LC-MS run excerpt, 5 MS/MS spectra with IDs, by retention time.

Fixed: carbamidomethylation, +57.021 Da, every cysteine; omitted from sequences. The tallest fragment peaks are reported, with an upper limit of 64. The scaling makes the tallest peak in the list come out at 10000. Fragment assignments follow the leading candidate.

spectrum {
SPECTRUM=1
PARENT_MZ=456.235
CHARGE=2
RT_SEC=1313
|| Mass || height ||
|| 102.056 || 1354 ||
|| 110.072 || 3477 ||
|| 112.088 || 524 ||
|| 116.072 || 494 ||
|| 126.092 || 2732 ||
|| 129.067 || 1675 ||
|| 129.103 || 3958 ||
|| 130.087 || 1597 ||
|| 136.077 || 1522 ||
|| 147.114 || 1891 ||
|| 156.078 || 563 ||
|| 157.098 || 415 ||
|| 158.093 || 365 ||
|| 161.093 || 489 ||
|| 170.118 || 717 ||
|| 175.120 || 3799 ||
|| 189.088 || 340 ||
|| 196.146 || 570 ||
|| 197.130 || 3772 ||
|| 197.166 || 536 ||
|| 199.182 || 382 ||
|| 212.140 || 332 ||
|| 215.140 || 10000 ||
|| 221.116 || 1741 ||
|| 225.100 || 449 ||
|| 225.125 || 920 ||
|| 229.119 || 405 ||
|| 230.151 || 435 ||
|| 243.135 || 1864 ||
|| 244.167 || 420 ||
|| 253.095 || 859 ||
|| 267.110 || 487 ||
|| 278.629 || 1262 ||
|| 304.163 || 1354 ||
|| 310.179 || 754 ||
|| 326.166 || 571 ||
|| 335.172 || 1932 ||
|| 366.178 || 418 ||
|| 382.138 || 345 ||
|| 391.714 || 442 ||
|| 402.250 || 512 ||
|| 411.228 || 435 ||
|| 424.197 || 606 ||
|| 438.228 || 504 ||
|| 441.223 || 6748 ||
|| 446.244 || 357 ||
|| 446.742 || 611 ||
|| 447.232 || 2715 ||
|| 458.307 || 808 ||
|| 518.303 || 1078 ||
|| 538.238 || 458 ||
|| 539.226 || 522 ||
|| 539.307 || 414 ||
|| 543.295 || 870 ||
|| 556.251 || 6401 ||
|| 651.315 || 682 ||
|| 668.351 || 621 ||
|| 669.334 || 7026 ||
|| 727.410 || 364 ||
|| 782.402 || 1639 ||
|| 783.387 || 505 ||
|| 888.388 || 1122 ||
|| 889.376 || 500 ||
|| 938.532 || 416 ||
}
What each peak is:
175.120 y1 +R
304.163 y2 +E
441.223 y3 +H
556.251 y4 +D
278.629 y4++
669.334 y5 +I
335.172 y5++
391.714 y6++ +I
243.135 b2 +EI
158.093 y1-NH3
424.197 y3-NH3
538.238 y4-H2O
539.226 y4-NH3
326.166 y5-H2O++
225.125 b2-H2O
102.056 a1
215.140 a2
447.232 parent-H2O++
225.100 internal-DH-CO
229.119 internal-ID
253.095 internal-DH
267.110 internal-HE
366.178 internal-IDH
382.138 internal-DHE
110.072 immonium H
112.088 immonium R-NH3
Best match: EIIDHER
Probability correct: 99%
Mods: none
Residues the ladder does not order: none

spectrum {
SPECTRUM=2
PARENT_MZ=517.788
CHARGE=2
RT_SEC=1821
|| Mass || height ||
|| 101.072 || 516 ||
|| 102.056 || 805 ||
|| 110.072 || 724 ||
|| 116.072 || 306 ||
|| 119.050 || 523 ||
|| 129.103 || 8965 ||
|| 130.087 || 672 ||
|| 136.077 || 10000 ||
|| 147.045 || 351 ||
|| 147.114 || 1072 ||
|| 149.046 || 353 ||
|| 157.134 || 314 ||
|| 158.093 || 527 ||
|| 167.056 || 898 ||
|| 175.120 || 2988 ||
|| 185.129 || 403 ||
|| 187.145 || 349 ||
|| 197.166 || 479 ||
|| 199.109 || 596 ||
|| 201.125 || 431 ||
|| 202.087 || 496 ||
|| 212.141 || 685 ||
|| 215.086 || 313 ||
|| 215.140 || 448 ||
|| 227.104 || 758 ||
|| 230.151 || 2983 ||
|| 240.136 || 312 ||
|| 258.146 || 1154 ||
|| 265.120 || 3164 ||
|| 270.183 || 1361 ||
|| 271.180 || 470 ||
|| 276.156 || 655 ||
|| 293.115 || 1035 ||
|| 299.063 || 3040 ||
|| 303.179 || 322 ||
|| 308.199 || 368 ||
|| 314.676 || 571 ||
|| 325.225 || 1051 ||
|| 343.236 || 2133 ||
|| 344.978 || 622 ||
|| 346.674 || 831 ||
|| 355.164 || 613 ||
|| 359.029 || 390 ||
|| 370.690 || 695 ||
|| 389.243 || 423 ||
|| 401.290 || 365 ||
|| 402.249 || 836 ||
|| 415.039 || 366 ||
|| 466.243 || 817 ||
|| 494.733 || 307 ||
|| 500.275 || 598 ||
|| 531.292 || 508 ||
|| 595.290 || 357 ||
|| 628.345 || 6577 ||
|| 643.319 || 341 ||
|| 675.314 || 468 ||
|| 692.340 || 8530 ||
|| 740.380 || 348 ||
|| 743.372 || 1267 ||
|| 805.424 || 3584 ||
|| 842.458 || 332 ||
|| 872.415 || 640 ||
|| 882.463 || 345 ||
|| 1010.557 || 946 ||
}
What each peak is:
175.120 y1 +R
466.243 y3 +QY
595.290 y4 +E
692.340 y5 +P
346.674 y5++
805.424 y6 +L
230.151 b2 +TK
343.236 b3 +L
158.093 y1-NH3
675.314 y5-NH3
212.141 b2-H2O
325.225 b3-H2O
199.109 internal-PE-CO
227.104 internal-PE
355.164 internal-PEQ
101.072 immonium Q
102.056 immonium E
136.077 immonium Y
Best match: TKLPEQYR
Probability correct: 99%
Mods: none
Residues the ladder does not order: T1-K2, Q6-Y7
Another precursor seems to contribute: YEDPEVQR, charge 2, m/z 518.24; its peaks: b2 293.115, y2 303.179, y3 402.249, y4 531.292, y5 628.345, y6 743.372, y7 872.415

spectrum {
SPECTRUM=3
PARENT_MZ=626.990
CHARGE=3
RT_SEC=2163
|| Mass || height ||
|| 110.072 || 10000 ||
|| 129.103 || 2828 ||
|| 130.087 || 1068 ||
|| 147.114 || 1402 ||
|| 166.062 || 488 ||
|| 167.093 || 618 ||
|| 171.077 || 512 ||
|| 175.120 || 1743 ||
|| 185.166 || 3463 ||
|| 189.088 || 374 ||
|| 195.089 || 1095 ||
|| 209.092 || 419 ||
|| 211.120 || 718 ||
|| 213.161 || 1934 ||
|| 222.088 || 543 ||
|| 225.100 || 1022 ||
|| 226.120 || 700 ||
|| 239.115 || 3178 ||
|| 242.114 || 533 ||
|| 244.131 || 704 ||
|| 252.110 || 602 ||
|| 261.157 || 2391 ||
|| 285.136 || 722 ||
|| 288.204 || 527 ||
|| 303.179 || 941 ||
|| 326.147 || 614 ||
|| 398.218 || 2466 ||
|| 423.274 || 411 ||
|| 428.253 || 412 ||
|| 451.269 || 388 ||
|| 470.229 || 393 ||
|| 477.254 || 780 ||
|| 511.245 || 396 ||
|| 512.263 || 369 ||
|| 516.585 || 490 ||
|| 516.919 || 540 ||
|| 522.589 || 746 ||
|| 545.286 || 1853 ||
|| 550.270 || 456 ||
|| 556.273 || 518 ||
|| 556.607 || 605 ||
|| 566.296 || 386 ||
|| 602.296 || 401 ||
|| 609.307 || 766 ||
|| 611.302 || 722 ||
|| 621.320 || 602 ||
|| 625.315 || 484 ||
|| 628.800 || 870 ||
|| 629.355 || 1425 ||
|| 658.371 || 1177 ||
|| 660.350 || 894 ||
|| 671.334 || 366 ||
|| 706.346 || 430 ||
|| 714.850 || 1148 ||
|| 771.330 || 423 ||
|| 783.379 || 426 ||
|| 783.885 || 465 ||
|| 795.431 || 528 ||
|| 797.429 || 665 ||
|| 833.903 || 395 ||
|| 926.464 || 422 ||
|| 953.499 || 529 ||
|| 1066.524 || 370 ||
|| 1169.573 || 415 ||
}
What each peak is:
147.114 y1 +K
261.157 y2 +N
398.218 y3 +H
545.286 y4 +F
658.371 y5 +I
795.431 y6 +H
953.499 y8 +GT
477.254 y8++
1169.573 y10 +TD
671.334 y12++ +TA
714.850 y13++ +S
783.379 y14++ +H
522.589 y14+++
833.903 y15++ +T
556.273 y15+++
213.161 b2 +VL
451.269 b4 +TH
926.464 b9
611.302 b12++ +GTH
129.103 y1-H2O
130.087 y1-NH3
244.131 y2-NH3
1066.524 b11-H2O
602.296 b12-H2O++
185.166 a2
423.274 a4
621.320 parent-NH3+++
171.077 internal-ST-H2O
189.088 internal-ST
211.120 internal-TH-CO
225.100 internal-HS
239.115 internal-TH
252.110 internal-HN
285.136 internal-FH
326.147 internal-THS
512.263 internal-IFHN
110.072 immonium H
556.607 y15+++ iso1
783.885 y14++ iso1
Best match: VLTHSTATDGTHIFHNK
Probability correct: 99%
Mods: none
Residues the ladder does not order: V1-L2, T6-A7, T8-D9, G10-T11

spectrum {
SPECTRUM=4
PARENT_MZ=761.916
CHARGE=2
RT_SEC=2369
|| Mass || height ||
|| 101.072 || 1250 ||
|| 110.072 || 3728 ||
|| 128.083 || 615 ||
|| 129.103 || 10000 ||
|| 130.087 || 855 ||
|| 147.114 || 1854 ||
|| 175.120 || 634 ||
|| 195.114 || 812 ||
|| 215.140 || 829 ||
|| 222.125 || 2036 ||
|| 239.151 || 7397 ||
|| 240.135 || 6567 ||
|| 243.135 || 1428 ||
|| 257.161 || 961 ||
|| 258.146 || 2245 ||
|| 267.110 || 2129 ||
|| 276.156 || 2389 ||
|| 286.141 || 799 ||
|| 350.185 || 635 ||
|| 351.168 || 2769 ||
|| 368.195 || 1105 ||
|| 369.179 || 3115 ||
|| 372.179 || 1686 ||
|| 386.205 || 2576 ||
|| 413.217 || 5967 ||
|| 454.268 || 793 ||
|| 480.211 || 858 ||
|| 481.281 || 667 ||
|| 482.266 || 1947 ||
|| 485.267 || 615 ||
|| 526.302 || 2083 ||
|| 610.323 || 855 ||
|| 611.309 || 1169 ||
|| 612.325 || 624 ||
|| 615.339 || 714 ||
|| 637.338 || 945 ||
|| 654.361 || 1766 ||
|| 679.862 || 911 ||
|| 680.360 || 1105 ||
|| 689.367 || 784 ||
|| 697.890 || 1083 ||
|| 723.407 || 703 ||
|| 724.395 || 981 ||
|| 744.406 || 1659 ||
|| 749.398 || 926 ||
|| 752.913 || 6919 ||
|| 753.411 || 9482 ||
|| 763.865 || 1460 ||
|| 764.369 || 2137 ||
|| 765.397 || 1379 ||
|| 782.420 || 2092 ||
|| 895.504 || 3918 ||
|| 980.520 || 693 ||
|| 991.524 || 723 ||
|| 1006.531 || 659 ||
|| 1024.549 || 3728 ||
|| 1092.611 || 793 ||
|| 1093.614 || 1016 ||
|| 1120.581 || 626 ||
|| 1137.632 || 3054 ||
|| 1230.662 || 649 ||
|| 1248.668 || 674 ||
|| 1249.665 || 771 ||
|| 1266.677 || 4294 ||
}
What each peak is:
147.114 y1 +K
276.156 y2 +E
413.217 y3 +H
526.302 y4 +L
654.361 y5 +Q
782.420 y6 +Q
895.504 y7 +L
1024.549 y8 +E
1137.632 y9 +L
1266.677 y10 +E
697.890 y11++ +K
257.161 b2 +QK
386.205 b3 +E
129.103 y1-H2O
130.087 y1-NH3
258.146 y2-H2O
637.338 y5-NH3
765.397 y6-NH3
1006.531 y8-H2O
1248.668 y10-H2O
239.151 b2-H2O
240.135 b2-NH3
368.195 b3-H2O
369.179 b3-NH3
481.281 b4-H2O
482.266 b4-NH3
610.323 b5-H2O
611.309 b5-NH3
723.407 b6-H2O
724.395 b6-NH3
1092.611 b9-H2O
1230.662 b10-NH3
615.339 b10-H2O++
679.862 b11-H2O++
101.072 a1
752.913 parent-H2O++
753.411 parent-NH3++
215.140 internal-EL-CO
243.135 internal-EL
267.110 internal-HE
372.179 internal-ELE
485.267 internal-ELEL
110.072 immonium H
680.360 b11-H2O++ iso1
1093.614 b9-H2O iso1
1249.665 y10-H2O iso1
Best match: QKELELQQLHEK
Probability correct: 99%
Mods: none
Residues the ladder does not order: none

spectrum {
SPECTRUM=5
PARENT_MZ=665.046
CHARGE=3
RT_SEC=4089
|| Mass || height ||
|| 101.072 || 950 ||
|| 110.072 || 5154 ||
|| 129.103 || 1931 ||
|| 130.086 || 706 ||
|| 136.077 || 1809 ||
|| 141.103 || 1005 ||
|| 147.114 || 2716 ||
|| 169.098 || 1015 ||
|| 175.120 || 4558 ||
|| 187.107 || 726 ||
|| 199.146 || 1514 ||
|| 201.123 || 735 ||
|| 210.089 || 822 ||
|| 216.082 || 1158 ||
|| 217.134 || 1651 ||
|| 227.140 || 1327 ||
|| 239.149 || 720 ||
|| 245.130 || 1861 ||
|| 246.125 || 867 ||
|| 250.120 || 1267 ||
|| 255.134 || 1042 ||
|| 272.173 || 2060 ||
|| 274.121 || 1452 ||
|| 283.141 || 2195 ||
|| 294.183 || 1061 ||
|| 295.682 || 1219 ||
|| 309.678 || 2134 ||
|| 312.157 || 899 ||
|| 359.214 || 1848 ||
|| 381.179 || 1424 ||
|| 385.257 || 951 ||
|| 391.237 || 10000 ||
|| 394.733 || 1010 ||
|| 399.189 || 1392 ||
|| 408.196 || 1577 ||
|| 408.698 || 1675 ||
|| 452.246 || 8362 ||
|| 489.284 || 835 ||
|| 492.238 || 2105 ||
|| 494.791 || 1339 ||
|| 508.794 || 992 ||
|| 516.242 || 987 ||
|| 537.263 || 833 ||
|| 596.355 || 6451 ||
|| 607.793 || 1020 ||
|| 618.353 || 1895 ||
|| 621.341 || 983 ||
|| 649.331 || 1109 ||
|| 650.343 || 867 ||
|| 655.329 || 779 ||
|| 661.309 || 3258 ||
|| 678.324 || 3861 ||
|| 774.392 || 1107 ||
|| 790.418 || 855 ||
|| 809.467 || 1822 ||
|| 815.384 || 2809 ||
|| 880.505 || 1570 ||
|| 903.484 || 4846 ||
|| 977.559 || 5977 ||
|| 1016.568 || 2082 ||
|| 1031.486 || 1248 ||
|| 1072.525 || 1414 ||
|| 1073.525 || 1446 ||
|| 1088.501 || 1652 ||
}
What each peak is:
175.120 y1 +R
385.257 y3 +PI
596.355 y5 +PN
809.467 y7 +NV
880.505 y8 +A
977.559 y9 +P
489.284 y9++
618.353 b5
309.678 b5++
359.214 b6++ +V
394.733 b7++ +A
903.484 b8 +D
452.246 b8++
1016.568 b9 +I
508.794 b9++
239.149 b2-NH3
141.103 internal-PA-CO
169.098 internal-PA
283.141 internal-PAN
101.072 immonium Q
110.072 immonium H
Best match: VRPQHVADIPANVPNPIR
Probability correct: 99%
Mods: none
Residues the ladder does not order: V1-H5, N12-V13, P14-N15, P16-I17

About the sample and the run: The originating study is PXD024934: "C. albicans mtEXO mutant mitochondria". Sample: Candida albicans. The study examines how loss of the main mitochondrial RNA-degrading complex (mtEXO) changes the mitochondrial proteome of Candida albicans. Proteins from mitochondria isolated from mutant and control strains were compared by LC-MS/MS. The sample: material: isolated mitochondria; extract: FASP trypsin digest. Protein cleavage by trypsin. Peptides were fragmented with HCD and the spectra were recorded on LTQ Orbitrap Elite.